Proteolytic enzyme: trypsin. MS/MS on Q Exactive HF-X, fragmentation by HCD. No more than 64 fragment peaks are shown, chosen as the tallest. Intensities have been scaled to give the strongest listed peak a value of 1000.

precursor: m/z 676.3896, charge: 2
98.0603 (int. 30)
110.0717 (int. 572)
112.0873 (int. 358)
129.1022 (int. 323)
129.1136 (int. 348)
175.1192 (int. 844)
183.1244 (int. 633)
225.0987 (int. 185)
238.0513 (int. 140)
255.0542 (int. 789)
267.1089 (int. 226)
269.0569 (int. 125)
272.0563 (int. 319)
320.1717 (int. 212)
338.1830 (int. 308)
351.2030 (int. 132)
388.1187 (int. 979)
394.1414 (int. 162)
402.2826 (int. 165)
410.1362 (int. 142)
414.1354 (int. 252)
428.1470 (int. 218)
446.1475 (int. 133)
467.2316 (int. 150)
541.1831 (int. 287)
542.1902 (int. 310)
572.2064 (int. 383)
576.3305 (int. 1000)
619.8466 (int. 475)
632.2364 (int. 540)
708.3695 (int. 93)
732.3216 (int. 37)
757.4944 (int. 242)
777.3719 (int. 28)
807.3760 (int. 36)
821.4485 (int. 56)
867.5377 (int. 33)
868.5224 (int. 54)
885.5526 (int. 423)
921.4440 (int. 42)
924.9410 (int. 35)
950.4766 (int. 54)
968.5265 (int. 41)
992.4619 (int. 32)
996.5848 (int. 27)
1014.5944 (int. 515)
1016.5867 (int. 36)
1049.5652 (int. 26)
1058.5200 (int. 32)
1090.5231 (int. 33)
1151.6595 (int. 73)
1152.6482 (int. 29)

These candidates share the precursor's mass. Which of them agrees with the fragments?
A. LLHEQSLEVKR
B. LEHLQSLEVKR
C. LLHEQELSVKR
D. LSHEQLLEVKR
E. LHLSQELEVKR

The answer is D, LSHEQLLEVKR.

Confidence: 99%
Peak annotations: 110.0717 -> imm(H) | 112.0873 -> imm(R-17) | 129.1136 -> imm(R) | 175.1192 -> y1 | 225.0987 -> int(SH) | 267.1089 -> int(HE) | 320.1717 -> b3-18 | 338.1830 -> b3 | 402.2826 -> y3 | 576.3305 -> y9(2+) | 619.8466 -> y10(2+) | 708.3695 -> b6 | 757.4944 -> y6 | 821.4485 -> b7 | 867.5377 -> y7-18 | 868.5224 -> y7-17 | 885.5526 -> y7 | 996.5848 -> y8-18 | 1014.5944 -> y8 | 1049.5652 -> b9 | 1151.6595 -> y9